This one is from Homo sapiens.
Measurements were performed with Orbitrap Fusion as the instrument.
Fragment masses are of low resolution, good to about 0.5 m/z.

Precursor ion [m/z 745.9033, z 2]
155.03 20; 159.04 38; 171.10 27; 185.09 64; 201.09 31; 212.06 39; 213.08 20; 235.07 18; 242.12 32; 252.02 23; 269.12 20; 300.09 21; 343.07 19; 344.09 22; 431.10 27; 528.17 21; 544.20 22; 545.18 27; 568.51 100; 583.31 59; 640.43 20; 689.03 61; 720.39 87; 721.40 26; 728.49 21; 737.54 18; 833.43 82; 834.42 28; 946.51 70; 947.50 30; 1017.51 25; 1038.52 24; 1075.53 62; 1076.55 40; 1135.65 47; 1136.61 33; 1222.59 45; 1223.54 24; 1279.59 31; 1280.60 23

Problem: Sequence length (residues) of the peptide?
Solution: It has 13 residues.

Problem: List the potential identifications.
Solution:
#1 NPGFEIIHGLLDR[Label:13C(6)15N(4)]	very strong

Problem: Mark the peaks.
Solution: {"y1": 185.09, "b2": 212.06, "b3-17": 252.02, "b3": 269.12, "y2": 300.09, "b5-17": 528.17, "b5": 545.18, "y5": 583.31, "y11^2": 640.43, "y12^2": 689.03, "y6": 720.39, "y6 13C": 721.40, "y7": 833.43, "y7 13C": 834.42, "y8": 946.51, "y8 13C": 947.50, "y9": 1075.53, "y9 13C": 1076.55, "y10": 1222.59, "y10 13C": 1223.54, "y11": 1279.59, "y11 13C": 1280.60}

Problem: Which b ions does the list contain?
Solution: b2, b3 and b5.

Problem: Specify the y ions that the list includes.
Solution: y1, y2, y5, y6, y7, y8, y9, y10, y11 and y12.

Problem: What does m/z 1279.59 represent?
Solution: What appears at m/z 1279.59 is y11, namely the last 11 residues (GFEIIHGLLDR), charge 1+.

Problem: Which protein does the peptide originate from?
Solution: Phenylalanine--tRNA ligase beta subunit (FARSB, Q9NSD9), residues 505 to 517.